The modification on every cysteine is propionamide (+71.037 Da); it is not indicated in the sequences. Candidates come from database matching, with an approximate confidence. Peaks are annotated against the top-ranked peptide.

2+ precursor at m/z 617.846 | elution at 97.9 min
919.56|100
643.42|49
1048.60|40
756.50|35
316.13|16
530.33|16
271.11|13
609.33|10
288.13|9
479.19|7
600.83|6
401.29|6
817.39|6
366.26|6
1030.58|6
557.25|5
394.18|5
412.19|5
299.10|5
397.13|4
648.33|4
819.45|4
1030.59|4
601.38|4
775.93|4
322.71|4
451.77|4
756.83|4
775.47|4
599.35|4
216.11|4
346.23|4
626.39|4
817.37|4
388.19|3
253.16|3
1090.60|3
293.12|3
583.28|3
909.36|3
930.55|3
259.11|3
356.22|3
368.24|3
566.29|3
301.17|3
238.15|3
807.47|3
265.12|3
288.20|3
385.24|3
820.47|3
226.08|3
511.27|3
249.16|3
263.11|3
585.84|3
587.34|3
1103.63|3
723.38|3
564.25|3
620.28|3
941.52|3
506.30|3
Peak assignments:
y2 +LR 288.20
y3 +L 401.29
y4 +E 530.33
y5 +L 643.42
y6 +L 756.50
y7 +Y 919.56
y8 +E 1048.60
b2 +WE 316.13
b3 +Y 479.19
y5-NH3 626.39
y7-NH3++ 451.77
y8-H2O 1030.59
a2 288.13
prec-NH3++ 609.33
internal LLE 356.22
Proposed peptide: WEYLLELLR
Conf.: firm
Close rivals: n/a
Molecular formula: C60H91N13O15; Theoretical neutral mass: 1233.6758 Da; Protein match: Spectrin beta chain, non-erythrocytic 1 (SPTBN1, Q01082); Protein's organism: Homo sapiens; Measured neutral mass: 1233.677 Da; Residues whose order the peaks leave open: L8-R9

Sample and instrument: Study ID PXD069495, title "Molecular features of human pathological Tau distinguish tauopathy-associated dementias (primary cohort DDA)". The sample is from Homo sapiens. Sample details: material: cerebral cortex; clinical group: Alzheimer disease; extract: sarkosyl-insoluble fraction. The proteins underwent trypsin digestion. The spectra were recorded on timsTOF Pro.